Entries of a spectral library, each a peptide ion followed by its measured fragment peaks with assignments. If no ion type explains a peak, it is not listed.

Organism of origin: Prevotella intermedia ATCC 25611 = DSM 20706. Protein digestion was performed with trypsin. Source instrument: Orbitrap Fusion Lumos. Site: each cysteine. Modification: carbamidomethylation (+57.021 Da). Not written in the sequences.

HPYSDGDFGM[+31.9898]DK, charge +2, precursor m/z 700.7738
(110.071 | 6074) imm. H
(129.102 | 2428) y1-H2O
(130.086 | 875) y1-NH3
(136.076 | 734) imm. Y
(147.113 | 1552) y1
(233.128 | 2544) int(PY-CO)
(235.119 | 6279) b2
(261.124 | 608) int(PY)
(262.140 | 1511) y2
(380.172 | 4202) b3-H2O
(425.170 | 897) y3
(482.192 | 1887) y4
(623.242 | 863) y11-H2O++
(629.261 | 4590) y5
(632.246 | 2004) y11++
(691.770 | 10000) precursor-H2O++
(754.281 | 1710) b7-H2O
(801.307 | 2346) y7
(916.339 | 1390) y8
(958.370 | 784) b9-H2O
(1003.366 | 4658) y9
(1166.429 | 3672) y10
(1263.482 | 3843) y11
Match probability: 0.90

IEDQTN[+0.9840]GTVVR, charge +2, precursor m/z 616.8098
(86.096 | 4664) imm. L/I
(175.119 | 2652) y1
(215.139 | 6870) a2
(243.134 | 4378) b2
(244.092 | 959) int(DQ)
(245.077 | 775) int(ED)
(358.160 | 991) b3
(531.325 | 5384) y5
(646.352 | 6715) y6
(747.400 | 8719) y7
(857.448 | 867) y8-H2O
(858.430 | 1371) y8-NH3
(875.459 | 3148) y8
(990.485 | 10000) y9
(1119.527 | 2540) y10
Match probability: 0.99